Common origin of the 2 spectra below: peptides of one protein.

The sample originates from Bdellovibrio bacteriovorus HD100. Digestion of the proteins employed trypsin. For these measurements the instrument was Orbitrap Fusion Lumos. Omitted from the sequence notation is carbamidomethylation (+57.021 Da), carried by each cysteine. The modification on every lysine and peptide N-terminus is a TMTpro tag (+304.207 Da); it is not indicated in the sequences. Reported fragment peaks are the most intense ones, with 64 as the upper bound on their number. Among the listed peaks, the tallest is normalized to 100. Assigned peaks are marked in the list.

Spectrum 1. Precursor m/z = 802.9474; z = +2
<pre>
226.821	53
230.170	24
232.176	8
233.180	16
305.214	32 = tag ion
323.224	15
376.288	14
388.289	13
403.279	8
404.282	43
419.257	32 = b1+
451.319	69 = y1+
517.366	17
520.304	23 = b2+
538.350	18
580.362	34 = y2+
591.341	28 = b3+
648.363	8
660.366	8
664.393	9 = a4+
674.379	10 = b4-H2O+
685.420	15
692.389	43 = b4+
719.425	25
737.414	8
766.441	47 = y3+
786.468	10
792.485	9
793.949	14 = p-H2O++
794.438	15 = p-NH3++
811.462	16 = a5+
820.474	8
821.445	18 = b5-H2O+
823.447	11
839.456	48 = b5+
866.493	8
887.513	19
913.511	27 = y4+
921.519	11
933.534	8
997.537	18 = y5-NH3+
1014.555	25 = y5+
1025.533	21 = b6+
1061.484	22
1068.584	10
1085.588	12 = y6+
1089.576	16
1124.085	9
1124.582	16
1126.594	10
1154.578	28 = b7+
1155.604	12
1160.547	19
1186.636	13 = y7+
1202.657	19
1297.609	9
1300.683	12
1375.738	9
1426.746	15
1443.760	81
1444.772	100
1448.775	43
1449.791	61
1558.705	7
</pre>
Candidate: NTATFWEK
Reliability: 99%

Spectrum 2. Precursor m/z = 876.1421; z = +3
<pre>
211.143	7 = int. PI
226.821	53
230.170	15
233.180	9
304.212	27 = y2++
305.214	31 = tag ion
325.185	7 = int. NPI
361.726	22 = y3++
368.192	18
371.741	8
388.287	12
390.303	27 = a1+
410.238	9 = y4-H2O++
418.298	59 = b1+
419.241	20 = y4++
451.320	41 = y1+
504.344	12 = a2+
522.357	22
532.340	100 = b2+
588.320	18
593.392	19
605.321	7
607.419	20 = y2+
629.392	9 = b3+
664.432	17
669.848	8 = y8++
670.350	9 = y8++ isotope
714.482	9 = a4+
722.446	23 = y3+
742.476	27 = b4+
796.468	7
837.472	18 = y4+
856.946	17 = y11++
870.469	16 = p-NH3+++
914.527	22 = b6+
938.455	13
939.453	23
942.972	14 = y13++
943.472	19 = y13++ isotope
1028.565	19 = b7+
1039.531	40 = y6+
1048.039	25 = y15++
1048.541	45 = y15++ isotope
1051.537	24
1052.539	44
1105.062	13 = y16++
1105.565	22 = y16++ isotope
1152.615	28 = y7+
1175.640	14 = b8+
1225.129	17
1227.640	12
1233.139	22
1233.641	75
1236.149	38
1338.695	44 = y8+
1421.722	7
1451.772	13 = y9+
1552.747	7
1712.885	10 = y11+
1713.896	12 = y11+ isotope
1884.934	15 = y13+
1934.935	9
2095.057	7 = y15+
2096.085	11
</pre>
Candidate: LNPIGDNFIWLSDDDRK
Reliability: 99%

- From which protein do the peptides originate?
  DUF3108 domain-containing protein (Bd1501, Q6MMX2).

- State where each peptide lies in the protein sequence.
  NTATFWEK (243-250), LNPIGDNFIWLSDDDRK (337-353).

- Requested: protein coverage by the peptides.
  The covered part amounts to 25 of 378 residues (7%).